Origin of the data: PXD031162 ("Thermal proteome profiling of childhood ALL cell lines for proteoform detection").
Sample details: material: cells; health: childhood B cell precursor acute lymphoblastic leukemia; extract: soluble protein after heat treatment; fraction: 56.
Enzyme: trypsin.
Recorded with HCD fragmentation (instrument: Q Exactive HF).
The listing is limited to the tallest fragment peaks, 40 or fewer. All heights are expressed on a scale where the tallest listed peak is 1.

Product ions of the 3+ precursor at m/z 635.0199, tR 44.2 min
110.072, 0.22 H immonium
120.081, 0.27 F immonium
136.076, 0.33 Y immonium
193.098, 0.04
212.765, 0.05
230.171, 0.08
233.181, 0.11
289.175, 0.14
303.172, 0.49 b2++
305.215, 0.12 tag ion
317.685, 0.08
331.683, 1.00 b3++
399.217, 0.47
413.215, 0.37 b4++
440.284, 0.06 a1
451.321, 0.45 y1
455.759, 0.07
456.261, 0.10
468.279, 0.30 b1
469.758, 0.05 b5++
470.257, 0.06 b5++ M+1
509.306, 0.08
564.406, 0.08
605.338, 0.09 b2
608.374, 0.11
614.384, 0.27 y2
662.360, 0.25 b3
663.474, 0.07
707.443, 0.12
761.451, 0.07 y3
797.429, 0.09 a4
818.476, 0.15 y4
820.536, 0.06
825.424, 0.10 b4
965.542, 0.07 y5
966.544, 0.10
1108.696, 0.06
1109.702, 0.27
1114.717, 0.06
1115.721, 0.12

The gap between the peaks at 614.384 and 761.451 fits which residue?
Gap: 147.067 | Match: phenylalanine (F) | Residue mass: 147.068

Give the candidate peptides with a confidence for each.
(+304.21)-YHGYIFGFYK(+304.21) [99%]

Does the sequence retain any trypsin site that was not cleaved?
No missed sites.